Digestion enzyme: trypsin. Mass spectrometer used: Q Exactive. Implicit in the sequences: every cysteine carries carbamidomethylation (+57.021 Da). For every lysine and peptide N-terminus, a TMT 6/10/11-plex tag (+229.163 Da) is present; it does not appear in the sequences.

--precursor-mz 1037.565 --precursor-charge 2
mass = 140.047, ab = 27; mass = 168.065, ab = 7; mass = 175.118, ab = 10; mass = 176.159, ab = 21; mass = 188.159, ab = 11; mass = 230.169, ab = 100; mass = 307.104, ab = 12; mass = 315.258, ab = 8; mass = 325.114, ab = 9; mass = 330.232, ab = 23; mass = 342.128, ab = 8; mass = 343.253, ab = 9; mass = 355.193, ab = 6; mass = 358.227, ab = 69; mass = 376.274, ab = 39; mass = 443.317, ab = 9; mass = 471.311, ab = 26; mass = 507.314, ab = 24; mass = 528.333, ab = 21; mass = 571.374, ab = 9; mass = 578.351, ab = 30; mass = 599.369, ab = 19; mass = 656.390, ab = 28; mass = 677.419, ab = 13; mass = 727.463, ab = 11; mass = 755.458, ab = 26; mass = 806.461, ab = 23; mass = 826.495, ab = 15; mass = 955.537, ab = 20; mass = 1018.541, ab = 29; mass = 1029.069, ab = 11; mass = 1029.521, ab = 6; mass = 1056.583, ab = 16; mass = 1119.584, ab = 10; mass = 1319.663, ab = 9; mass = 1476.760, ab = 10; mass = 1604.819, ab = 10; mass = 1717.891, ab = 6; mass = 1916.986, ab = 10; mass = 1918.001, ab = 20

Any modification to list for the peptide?
The answer is no.

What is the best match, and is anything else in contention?
QLGAGVAETPDEVAMK, probability 99%

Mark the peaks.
{"376.274": "y(1)+", "507.314": "y(2)+", "578.351": "y(3)+", "677.419": "y(4)+", "806.461": "y(5)+", "1018.541": "y(7)+", "1119.584": "y(8)+", "1319.663": "y(10)+", "358.227": "b(1)+", "471.311": "b(2)+", "528.333": "b(3)+", "599.369": "b(4)+", "656.390": "b(5)+", "755.458": "b(6)+", "826.495": "b(7)+", "955.537": "b(8)+", "1056.583": "b(9)+", "330.232": "a(1)+", "443.317": "a(2)+", "571.374": "a(4)+", "727.463": "a(6)+", "342.128": "int PDE", "230.169": "tag ion"}

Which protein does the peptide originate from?
3-hydroxyisobutyrate dehydrogenase (NEMVEDRAFT_v1g178116, A7RHX8), residues 73 to 88.

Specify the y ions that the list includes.
y1, y2, y3, y4, y5, y7, y8 and y10.

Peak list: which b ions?
b1, b2, b3, b4, b5, b6, b7, b8 and b9.

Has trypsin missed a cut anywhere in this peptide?
No site was missed.